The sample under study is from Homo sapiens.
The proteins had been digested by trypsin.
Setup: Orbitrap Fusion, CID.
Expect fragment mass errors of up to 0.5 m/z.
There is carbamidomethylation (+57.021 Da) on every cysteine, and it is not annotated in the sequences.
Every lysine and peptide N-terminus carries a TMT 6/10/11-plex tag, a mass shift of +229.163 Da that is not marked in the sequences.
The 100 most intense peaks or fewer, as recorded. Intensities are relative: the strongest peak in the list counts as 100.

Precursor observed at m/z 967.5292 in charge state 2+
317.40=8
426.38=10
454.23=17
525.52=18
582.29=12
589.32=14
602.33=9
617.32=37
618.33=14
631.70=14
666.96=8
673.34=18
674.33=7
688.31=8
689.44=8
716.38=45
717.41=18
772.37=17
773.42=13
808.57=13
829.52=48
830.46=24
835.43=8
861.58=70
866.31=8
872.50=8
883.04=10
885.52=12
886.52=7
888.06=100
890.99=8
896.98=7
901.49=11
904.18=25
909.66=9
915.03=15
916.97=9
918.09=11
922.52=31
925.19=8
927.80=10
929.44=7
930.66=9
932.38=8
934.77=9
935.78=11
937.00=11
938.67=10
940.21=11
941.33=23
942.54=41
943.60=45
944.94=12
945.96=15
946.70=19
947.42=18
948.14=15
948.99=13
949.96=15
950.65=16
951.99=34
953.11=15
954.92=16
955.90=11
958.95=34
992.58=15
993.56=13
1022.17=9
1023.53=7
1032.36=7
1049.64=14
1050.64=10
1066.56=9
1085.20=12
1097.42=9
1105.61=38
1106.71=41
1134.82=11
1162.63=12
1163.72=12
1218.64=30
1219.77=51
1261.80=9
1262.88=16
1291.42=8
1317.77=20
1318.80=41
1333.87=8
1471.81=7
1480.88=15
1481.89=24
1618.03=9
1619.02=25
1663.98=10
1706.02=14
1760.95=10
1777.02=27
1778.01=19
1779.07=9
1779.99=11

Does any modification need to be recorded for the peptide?
No, none.

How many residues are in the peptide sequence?
Peptide length = 15 residues.

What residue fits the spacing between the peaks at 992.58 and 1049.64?
gap=57.06; residue=glycine (G); residue mass=57.02

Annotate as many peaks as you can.
602.33,y(5)+
673.34,y(6)+ +A
772.37,y(7)+ +V
885.52,y(8)+ +L
942.54,y(9)+ +G
1105.61,y(10)+ +Y
1218.64,y(11)+ +L
1317.77,y(12)+ +V
1480.88,y(13)+ +Y
454.23,b(2)+ +SH
617.32,b(3)+ +Y
716.38,b(4)+ +V
829.52,b(5)+ +L
992.58,b(6)+ +Y
1049.64,b(7)+ +G
1162.63,b(8)+ +L
1261.80,b(9)+ +V
426.38,a(2)+
589.32,a(3)+
958.95,parent-H2O++
618.33,b(3)+ iso1
674.33,y(6)+ iso1
717.41,b(4)+ iso1
830.46,b(5)+ iso1
886.52,y(8)+ iso1
1050.64,b(7)+ iso1

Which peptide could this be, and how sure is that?
SHYVLYGLVAAMQPR
ID confidence: high

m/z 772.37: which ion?
What appears at m/z 772.37 is y(7)+, namely the last 7 residues (VAAMQPR), charge 1+.

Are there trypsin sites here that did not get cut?
It has none.